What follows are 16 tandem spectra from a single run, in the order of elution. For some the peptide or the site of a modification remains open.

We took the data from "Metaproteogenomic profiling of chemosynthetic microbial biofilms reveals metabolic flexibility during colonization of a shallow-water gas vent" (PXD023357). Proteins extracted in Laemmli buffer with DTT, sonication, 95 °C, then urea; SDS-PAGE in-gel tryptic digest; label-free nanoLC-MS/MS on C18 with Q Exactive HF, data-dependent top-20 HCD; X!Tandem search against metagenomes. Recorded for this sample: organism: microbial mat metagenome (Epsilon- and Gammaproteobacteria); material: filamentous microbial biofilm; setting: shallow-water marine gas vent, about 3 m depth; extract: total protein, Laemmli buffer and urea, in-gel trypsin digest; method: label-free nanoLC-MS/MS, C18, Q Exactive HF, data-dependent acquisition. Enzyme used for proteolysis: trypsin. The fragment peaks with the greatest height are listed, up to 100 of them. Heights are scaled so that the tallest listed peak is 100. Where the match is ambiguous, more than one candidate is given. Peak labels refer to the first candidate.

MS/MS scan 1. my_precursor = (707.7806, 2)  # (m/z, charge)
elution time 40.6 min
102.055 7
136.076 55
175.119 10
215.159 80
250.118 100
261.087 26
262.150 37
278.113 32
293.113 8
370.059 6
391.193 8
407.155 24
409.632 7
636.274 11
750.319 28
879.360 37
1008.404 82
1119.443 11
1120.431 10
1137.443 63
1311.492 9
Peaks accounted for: 102.06 is a1+, 175.12 is y1+, 262.15 is y2+, 391.19 is y3+, 636.27 is y5+, 750.32 is y6+, 879.36 is y7+, 1008.40 is y8+, 1119.44 is y9-H2O+, 1137.44 is y9+
Sequence: EFEEENNMESR at M+1
Confidence in the match: 90%
Intensity explained: 45% | Bonds covered: 8 of 10 | Observed mass: 1413.547 Da (M+1 peak) | Residues the ladder does not order: E1-F2, N7-M8

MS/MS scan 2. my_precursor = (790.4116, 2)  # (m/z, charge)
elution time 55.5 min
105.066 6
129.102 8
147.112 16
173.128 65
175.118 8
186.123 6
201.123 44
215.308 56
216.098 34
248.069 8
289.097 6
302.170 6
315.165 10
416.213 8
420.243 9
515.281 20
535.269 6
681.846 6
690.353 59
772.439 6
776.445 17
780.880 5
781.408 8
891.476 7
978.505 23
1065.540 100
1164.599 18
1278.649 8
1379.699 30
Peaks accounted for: 129.10 is y1-H2O+, 147.11 is y1+, 173.13 is a2+, 201.12 is b2+, 216.10 is int(TN), 302.17 is b3+, 315.17 is int(VTN), 416.21 is b4+, 420.24 is y4+, 515.28 is b5+, 535.27 is y5+, 690.35 is y13++, 776.45 is y7+, 781.41 is precursor-H2O++, 891.48 is y8+, 978.51 is y9+, 1065.54 is y10+, 1164.60 is y11+, 1278.65 is y12+, 1379.70 is y13+
Sequence: TVTNVSSDVK(+14.02)DSSVK
Confidence in the match: 55%
Next best: TVTNVSSDVKD(+14.02)SSVK (confidence 25%); TVTNVSSD(+14.02)VKDSSVK (confidence 5%)
Same sequence; the site is what is uncertain.
Observed mass: 1578.809 Da

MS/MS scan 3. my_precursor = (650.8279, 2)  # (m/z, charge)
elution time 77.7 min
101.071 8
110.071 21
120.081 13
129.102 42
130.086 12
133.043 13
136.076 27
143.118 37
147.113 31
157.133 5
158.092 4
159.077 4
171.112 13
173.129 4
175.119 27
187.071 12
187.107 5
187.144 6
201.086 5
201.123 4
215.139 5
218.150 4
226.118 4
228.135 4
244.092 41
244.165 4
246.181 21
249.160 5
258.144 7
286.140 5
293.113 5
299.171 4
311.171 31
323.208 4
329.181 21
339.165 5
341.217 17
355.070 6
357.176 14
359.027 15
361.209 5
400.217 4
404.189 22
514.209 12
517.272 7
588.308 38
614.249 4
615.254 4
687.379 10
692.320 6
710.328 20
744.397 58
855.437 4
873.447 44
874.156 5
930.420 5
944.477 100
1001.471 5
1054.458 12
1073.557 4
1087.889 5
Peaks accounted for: 143.12 is int(GI-CO), 158.09 is y1-NH3+, 159.08 is a2+, 171.11 is int(GI), 175.12 is y1+, 187.07 is b2+, 201.09 is int(AE), 228.14 is int(GVA), 244.09 is b3+, 286.14 is int(DGI), 299.17 is int(AIGG), 329.18 is a4+, 339.17 is b4-H2O+, 341.22 is int(GVAI), 357.18 is b4+, 404.19 is y4+, 517.27 is y5+, 588.31 is y6+, 687.38 is y7+, 744.40 is y8+, 855.44 is y9-H2O+, 873.45 is y9+, 944.48 is y10+
Sequence: ADGIAEGVAIGGDR
Confidence in the match: 99%
Error: -0.5 ppm | Intensity explained: 56% | Bonds covered: 10 of 13 | Observed mass: 1299.641 Da | Residues the ladder does not order: A1-D2, G11-D13

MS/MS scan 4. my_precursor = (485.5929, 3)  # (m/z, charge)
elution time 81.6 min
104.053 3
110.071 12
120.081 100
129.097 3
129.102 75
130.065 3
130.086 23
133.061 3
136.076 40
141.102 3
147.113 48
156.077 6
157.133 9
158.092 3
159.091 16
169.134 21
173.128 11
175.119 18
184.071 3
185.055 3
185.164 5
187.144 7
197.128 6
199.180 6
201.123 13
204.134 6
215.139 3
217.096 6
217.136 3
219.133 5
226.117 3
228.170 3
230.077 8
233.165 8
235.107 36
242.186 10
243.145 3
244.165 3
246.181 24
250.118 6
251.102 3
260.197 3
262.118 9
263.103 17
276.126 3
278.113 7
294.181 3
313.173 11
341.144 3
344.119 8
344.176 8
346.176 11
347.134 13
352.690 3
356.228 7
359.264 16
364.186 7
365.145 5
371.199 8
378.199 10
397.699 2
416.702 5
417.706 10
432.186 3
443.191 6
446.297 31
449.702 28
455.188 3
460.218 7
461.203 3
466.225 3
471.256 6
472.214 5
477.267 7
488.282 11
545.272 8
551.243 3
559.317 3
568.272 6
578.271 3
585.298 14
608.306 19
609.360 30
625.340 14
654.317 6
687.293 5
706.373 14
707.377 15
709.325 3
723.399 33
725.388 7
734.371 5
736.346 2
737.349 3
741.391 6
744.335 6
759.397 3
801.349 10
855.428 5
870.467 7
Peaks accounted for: 120.08 is imm. F, 129.10 is y1-H2O+, 130.09 is y1-NH3+, 136.08 is imm. Y, 147.11 is y1+, 215.14 is y4-NH3++, 228.17 is y2-H2O+, 242.19 is b2+, 246.18 is y2+, 344.12 is int(NN(+0.98)N), 346.18 is int(YSL-H2O), 347.13 is int(NYS-H2O), 356.23 is b3+, 359.26 is y3+, 364.19 is int(YSL), 365.15 is int(NYS), 446.30 is y4+, 471.26 is b4+, 472.21 is int(KNN(+0.98)N), 568.27 is b5-NH3+, 585.30 is b5+, 609.36 is y5+, 706.37 is y6-NH3+, 723.40 is y6+, 870.47 is y7+
Sequence: IKNN(+0.98)NFNYSLVK
Confidence in the match: 80%
Next best: IKN(+0.98)NNFNYSLVK (confidence 15%); IKNNN(+0.98)FNYSLVK (confidence 5%)
Same sequence; the site is what is uncertain.
Observed mass: 1453.757 Da

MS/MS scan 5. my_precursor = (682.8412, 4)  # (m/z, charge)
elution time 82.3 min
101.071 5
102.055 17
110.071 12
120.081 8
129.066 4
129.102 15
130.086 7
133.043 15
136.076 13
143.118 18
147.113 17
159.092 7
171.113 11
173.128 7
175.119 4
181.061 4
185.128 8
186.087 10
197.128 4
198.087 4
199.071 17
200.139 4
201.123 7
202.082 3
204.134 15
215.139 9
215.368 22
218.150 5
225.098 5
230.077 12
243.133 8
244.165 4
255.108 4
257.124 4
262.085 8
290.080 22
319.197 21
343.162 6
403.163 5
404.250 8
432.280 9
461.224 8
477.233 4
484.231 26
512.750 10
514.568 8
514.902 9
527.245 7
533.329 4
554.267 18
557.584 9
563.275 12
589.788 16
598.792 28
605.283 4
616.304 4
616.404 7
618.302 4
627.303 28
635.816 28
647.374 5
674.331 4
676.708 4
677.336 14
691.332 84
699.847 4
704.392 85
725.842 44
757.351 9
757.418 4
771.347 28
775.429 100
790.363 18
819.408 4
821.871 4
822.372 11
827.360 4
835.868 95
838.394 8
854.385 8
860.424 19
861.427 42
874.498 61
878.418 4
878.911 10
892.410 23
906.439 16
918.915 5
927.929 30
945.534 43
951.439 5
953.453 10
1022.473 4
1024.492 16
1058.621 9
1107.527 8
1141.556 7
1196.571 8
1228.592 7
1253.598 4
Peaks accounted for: nothing assigned
Sequence: unidentified
Observed mass: 2727.336 Da

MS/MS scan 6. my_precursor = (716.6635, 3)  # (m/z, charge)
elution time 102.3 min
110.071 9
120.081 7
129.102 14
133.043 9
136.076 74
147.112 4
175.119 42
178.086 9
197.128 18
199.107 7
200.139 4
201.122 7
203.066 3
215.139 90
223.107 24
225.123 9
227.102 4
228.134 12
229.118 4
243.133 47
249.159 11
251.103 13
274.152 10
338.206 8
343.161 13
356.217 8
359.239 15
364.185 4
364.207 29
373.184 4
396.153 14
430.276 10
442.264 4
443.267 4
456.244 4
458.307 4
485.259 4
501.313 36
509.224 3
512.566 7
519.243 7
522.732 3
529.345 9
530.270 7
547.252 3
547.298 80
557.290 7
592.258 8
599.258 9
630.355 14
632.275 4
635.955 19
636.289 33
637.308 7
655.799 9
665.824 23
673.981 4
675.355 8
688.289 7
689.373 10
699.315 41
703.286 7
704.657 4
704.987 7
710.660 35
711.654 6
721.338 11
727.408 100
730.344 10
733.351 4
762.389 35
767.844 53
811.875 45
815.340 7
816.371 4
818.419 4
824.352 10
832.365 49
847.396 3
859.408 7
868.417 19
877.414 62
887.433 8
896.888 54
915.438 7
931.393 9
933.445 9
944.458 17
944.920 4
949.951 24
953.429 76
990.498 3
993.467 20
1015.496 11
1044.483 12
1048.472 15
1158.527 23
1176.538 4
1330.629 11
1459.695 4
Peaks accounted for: nothing assigned
Sequence: unidentified
Observed mass: 2146.969 Da

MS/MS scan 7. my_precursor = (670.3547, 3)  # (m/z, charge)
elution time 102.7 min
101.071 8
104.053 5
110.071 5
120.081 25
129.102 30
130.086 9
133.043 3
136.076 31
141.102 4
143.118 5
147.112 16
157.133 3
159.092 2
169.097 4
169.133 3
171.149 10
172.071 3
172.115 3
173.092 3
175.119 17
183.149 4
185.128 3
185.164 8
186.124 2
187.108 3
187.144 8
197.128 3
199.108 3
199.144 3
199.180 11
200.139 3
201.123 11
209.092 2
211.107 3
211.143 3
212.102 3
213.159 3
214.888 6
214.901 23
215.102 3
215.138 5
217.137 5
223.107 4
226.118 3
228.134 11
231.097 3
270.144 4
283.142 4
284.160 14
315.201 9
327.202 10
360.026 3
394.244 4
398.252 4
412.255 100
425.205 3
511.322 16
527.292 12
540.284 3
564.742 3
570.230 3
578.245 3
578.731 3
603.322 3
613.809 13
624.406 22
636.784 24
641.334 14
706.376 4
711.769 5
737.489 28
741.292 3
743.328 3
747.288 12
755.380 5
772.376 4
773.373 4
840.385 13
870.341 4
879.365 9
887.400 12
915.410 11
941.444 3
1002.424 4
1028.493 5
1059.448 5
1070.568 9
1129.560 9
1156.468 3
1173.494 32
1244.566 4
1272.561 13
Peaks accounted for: nothing assigned
Sequence: none found
Observed mass: 2008.042 Da

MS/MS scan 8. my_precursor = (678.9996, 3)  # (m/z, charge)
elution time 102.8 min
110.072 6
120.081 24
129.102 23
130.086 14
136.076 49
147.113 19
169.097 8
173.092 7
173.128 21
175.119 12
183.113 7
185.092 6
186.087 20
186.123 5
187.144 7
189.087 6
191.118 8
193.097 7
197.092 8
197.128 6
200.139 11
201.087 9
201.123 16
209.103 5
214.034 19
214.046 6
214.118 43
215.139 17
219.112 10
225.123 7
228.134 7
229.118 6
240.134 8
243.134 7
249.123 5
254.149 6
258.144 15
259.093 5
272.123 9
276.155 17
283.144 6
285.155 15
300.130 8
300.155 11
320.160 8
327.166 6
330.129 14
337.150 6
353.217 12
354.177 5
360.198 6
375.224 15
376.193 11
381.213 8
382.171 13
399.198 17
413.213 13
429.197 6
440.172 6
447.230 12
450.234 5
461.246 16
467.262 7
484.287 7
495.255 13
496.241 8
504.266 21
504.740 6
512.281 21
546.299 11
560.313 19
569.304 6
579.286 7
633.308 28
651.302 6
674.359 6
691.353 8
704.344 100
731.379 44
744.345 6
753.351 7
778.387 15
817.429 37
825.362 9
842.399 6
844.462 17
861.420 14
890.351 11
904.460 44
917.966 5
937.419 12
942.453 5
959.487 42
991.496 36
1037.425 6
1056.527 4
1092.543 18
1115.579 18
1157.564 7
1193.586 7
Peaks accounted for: 129.10 is y1-H2O+, 130.09 is y1-NH3+, 147.11 is y1+, 186.12 is a2+, 197.09 is b2-NH3+, 214.12 is b2+, 258.14 is y2-H2O+, 276.16 is y2+, 285.16 is b3+, 300.13 is int(NAN), 330.13 is int(AEE), 375.22 is y3+, 382.17 is b4-NH3+, 399.20 is b4+, 413.21 is int(NANI), 429.20 is int(AEEV), 484.29 is a5+, 495.26 is b5-NH3+, 504.27 is y4+, 512.28 is b5+, 569.30 is b6+, 633.31 is y5+, 704.34 is y6+, 753.35 is b8-H2O+, 817.43 is y7+, 842.40 is b9+, 904.46 is y8+, 991.50 is y9+, 1092.54 is y10+, 1193.59 is y11+
Sequence: VNANIGN(+0.98)SATTSSIAEEVEK
Confidence in the match: 95%
Error: +0.8 ppm | Intensity explained: 44% | Bonds covered: 16 of 19 | Observed mass: 2033.977 Da | Residues the ladder does not order: V1-N2, N7-A9

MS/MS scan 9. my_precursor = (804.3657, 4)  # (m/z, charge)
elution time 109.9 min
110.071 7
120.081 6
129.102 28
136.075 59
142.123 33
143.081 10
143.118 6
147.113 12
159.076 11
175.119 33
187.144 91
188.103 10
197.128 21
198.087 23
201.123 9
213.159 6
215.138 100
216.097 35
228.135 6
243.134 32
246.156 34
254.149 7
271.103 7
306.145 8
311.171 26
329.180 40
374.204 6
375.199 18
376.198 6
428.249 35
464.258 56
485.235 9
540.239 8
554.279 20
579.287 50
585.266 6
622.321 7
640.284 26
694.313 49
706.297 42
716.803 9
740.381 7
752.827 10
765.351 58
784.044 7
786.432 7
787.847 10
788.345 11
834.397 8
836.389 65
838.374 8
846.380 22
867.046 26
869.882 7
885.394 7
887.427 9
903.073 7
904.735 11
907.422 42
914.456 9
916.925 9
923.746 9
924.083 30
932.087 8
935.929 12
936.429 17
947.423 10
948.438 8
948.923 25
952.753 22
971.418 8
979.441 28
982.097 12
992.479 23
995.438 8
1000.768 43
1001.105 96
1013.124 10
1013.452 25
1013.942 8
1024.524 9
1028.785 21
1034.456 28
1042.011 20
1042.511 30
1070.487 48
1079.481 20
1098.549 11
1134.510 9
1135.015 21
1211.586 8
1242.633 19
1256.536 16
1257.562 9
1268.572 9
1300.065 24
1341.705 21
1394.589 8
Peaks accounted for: nothing assigned
Sequence: no peptide assigned
Observed mass: 3213.434 Da

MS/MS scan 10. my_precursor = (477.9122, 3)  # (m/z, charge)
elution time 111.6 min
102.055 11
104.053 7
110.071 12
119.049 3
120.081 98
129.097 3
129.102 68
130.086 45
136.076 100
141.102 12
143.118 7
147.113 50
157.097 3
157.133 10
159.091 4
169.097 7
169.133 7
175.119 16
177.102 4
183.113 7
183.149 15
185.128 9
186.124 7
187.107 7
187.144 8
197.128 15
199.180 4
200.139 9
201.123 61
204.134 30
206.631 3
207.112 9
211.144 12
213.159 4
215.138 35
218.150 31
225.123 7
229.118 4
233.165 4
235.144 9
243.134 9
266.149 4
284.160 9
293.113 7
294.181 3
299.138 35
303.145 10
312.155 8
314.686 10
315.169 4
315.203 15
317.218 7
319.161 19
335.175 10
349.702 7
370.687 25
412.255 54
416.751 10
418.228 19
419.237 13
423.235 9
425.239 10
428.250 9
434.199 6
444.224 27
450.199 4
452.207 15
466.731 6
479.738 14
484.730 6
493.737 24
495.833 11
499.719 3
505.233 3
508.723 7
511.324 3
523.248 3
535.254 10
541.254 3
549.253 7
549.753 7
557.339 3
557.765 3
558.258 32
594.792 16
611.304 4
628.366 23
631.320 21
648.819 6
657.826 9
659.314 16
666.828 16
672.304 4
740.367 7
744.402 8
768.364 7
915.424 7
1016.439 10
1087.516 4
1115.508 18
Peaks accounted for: 102.06 is imm. E, 120.08 is imm. F, 129.10 is y1-H2O+, 130.09 is y1-NH3+, 136.08 is imm. Y, 147.11 is y1+, 200.14 is y2-H2O+, 201.12 is y2-NH3+, 218.15 is y2+, 235.14 is a2+, 317.22 is y3+, 419.24 is b3+, 428.25 is y4-H2O+, 484.73 is b8-H2O++, 493.74 is b8++, 549.25 is b9-H2O++, 549.75 is b9-H2O++ isotope, 558.26 is b9++, 657.83 is y11-H2O++, 666.83 is y11++, 740.37 is a6+, 768.36 is b6+, 915.42 is b7+, 1087.52 is a9+, 1115.51 is b9+
Sequence: VYRPDLFAEVAK plus an aluminium ion in place of three protons (+23.958 Da), site not determined
Confidence in the match: 90%
Observed mass: 1430.715 Da

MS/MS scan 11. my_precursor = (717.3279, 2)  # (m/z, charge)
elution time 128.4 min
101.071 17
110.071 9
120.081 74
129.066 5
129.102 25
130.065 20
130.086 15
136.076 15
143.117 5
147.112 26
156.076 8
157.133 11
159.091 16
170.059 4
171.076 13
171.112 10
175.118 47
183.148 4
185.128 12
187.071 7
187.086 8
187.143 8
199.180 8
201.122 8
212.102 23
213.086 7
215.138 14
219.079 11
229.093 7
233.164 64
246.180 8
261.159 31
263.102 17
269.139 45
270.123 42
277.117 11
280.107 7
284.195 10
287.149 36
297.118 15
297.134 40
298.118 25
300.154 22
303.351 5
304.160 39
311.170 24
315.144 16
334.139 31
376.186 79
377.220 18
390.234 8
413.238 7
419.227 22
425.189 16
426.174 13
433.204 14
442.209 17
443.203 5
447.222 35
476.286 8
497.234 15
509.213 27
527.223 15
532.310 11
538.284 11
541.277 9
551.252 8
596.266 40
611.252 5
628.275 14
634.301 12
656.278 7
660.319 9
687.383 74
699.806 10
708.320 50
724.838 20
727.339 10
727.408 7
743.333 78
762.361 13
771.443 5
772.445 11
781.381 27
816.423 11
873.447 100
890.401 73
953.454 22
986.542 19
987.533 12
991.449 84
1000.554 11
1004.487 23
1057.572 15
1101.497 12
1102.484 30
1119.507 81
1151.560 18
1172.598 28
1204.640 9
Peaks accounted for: nothing assigned
Sequence: unassigned
Observed mass: 1432.641 Da

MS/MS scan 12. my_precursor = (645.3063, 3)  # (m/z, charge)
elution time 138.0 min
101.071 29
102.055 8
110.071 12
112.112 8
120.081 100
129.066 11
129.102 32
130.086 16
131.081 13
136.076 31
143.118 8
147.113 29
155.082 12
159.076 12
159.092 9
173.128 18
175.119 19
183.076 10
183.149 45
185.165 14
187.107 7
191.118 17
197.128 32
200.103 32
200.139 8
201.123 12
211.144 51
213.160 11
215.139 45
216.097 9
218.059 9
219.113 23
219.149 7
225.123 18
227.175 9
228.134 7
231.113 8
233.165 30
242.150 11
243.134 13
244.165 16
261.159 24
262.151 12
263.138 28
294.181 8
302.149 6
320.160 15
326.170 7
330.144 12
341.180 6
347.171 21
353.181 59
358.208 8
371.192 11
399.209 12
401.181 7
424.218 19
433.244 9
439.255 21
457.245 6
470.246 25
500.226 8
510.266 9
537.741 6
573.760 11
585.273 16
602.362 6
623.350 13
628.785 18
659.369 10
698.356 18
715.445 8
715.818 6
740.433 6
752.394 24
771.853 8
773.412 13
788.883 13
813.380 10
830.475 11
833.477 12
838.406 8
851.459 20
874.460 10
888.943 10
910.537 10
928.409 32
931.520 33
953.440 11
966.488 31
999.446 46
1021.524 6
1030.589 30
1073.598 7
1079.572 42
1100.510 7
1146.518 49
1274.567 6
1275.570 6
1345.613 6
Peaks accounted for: 101.07 is imm. Q, 102.06 is a1+, 110.07 is imm. H, 120.08 is imm. F, 175.12 is y1+, 215.14 is a2+, 225.12 is b2-H2O+, 243.13 is b2+, 262.15 is y2+, 347.17 is int(QAF), 353.18 is b3-H2O+, 371.19 is b3+, 399.21 is y3+, 424.22 is b4-H2O+, 470.25 is y4+, 500.23 is y9++, 573.76 is y10++, 585.27 is y5+, 628.79 is y11-H2O++, 698.36 is y6+, 813.38 is y7+, 928.41 is y8+, 999.45 is y9+, 1146.52 is y10+, 1274.57 is y11+, 1275.57 is y11+ isotope, 1345.61 is y12+
Sequence: ELQAFAQFAS(+27.99)DLDAHSR
Confidence in the match: 90%
Error: +0.2 ppm | Intensity explained: 37% | Bonds covered: 14 of 16 | Observed mass: 1932.897 Da | Residues the ladder does not order: E1-L2, A4-F5

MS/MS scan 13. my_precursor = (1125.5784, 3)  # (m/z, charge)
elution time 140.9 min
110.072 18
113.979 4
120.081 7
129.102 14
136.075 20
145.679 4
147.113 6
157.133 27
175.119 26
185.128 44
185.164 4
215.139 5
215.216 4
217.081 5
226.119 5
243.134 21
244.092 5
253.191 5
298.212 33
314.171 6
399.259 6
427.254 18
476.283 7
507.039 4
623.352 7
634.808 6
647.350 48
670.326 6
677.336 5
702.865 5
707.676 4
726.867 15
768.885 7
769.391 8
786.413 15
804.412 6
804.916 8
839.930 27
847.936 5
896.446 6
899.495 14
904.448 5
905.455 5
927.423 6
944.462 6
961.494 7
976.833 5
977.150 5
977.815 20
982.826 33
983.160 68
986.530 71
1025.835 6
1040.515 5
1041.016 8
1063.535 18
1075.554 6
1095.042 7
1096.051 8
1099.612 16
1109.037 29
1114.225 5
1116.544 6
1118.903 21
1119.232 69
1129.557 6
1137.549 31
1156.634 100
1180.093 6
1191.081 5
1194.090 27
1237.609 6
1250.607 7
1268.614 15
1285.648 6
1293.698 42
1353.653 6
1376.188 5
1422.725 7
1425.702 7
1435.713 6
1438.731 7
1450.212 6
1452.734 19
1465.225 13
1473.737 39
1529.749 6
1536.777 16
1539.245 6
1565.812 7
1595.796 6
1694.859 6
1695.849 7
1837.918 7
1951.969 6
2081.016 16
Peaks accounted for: 110.07 is imm. H, 120.08 is imm. F, 136.08 is imm. Y, 157.13 is a2+, 175.12 is y1+, 185.13 is b2+, 215.14 is int(IE-CO), 243.13 is int(IE), 244.09 is int(NE), 298.21 is b3+, 314.17 is int(IEA), 399.26 is a4+, 427.25 is b4+, 476.28 is y4+, 623.35 is y5+, 647.35 is y11++, 677.34 is b13++, 702.87 is y12-H2O++, 726.87 is b14++, 768.89 is y13++, 769.39 is y6-NH3+, 786.41 is y6+, 804.41 is y14++, 804.92 is y14++ isotope, 839.93 is y15++, 847.94 is b16++, 899.50 is y7+, 904.45 is y16++, 986.53 is y8+, 1025.84 is y28+++, 1040.52 is b20++, 1041.02 is b20++ isotope, 1063.54 is y29+++, 1099.61 is y9+, 1109.04 is b21++, 1118.90 is precursor-H2O+++, 1119.23 is precursor-NH3+++, 1137.55 is b22++, 1156.63 is y10+, 1194.09 is b23++, 1237.61 is b24++, 1285.65 is b25-NH3++, 1293.70 is y11+, 1353.65 is b13+, 1422.73 is y12+, 1435.71 is b14-NH3+, 1452.73 is b14+, 1465.23 is y27-NH3++, 1473.74 is y27++, 1529.75 is y28-NH3++, 1536.78 is y13+, 1565.81 is b15+, 1694.86 is b16+, 1695.85 is b16+ isotope
Sequence: AIIEPGGSIRDDEVIEAANEHGISLYFTTVR at M+2
Confidence in the match: 99%
Intensity explained: 73% | Bonds covered: 19 of 30 | Observed mass: 3373.713 Da (M+2 peak) | Residues the ladder does not order: A1-I2, P5-E13, T28-V30

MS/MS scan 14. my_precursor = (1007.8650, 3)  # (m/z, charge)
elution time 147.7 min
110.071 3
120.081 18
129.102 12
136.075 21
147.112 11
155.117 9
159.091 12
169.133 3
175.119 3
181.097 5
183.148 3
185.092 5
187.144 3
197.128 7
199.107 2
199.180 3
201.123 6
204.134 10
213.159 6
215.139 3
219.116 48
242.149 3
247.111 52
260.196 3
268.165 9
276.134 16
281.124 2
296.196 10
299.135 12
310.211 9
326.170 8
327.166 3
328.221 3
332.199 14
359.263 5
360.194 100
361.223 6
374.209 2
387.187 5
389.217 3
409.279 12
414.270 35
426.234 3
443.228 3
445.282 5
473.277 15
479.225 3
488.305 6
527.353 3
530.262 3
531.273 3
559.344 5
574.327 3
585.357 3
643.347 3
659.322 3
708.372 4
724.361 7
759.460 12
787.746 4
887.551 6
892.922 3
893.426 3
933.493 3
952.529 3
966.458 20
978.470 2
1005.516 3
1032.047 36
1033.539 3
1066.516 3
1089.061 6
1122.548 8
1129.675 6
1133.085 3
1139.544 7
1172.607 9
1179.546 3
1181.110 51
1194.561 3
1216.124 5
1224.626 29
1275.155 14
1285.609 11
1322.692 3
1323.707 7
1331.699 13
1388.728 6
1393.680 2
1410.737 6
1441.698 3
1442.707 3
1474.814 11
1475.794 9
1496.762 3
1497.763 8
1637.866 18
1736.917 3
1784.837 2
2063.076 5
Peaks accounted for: nothing assigned
Sequence: unassigned
Observed mass: 3020.573 Da

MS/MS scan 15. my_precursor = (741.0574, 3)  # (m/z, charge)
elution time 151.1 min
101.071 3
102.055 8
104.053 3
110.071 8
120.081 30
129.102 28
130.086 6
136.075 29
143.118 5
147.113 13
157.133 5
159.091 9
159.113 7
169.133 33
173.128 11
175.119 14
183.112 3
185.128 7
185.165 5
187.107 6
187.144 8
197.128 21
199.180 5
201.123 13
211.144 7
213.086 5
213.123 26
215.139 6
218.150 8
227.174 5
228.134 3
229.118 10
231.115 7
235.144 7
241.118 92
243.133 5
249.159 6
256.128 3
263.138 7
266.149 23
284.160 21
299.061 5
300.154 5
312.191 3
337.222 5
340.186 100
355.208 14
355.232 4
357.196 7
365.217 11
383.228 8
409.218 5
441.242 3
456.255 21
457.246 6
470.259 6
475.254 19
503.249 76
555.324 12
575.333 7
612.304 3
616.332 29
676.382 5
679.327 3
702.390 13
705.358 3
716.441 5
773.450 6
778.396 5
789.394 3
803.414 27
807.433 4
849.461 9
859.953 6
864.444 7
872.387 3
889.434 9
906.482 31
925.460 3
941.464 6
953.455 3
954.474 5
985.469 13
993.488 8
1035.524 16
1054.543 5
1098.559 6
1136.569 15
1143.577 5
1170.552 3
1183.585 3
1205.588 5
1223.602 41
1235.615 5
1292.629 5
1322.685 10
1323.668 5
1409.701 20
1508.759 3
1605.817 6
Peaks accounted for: 102.06 is imm. E, 110.07 is imm. H, 120.08 is imm. F, 129.10 is y1-H2O+, 130.09 is y1-NH3+, 136.08 is imm. Y, 147.11 is y1+, 159.11 is int(VS-CO), 169.13 is int(PV-CO), 187.11 is int(VS), 197.13 is int(PV), 201.12 is y2-NH3+, 211.14 is int(IP), 213.12 is a2+, 218.15 is y2+, 235.14 is int(VY-CO), 241.12 is b2+, 263.14 is int(VY), 266.15 is int(PVS-H2O), 284.16 is int(PVS), 312.19 is a3+, 340.19 is b3+, 355.21 is y3+, 383.23 is int(PVSV), 409.22 is int(VTHA), 456.26 is y4+, 470.26 is int(PVSVS), 475.25 is a4+, 503.25 is b4+, 555.32 is y5+, 612.30 is y11++, 616.33 is b5+, 702.39 is y6+, 705.36 is y13++, 803.41 is y15++, 849.46 is y7+, 859.95 is y16++, 906.48 is y8+, 1035.52 is y9+, 1136.57 is y10+, 1205.59 is y11-H2O+, 1223.60 is y11+, 1409.70 is y13+, 1508.76 is y14+, 1605.82 is y15+
Sequence: (+26.02)-VDVYIPVSVSTEGFFVTHAK
Confidence in the match: 90%
Error: +1.7 ppm | Intensity explained: 74% | Bonds covered: 17 of 19 | Observed mass: 2220.150 Da | Residues the ladder does not order: V1-D2, S8-V9

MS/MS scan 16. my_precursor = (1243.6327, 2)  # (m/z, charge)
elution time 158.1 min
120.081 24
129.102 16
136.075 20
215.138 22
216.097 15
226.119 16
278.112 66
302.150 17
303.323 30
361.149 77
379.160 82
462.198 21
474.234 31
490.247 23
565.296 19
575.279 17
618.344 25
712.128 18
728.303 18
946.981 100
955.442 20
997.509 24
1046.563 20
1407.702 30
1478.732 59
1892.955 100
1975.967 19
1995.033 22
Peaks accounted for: 120.08 is imm. F, 129.10 is y1-H2O+, 136.08 is imm. Y, 215.14 is int(TI), 216.10 is int(NT), 278.11 is b2+, 302.15 is int(PGF), 361.15 is b3-H2O+, 379.16 is b3+, 474.23 is b4-H2O+, 490.25 is y4+, 575.28 is b5-H2O+, 618.34 is y5+, 946.98 is y17++, 997.51 is y18++, 1046.56 is y9+, 1407.70 is y12+, 1478.73 is y13+, 1892.96 is y17+
Sequence: YNTITPGFIATEMTDVLKDEVK at M+1
Confidence in the match: 90%
Intensity explained: 81% | Bonds covered: 9 of 21 | Observed mass: 2485.251 Da (M+1 peak) | Residues the ladder does not order: Y1-N2, P6-I9, T11-M13, T14-L17, D19-K22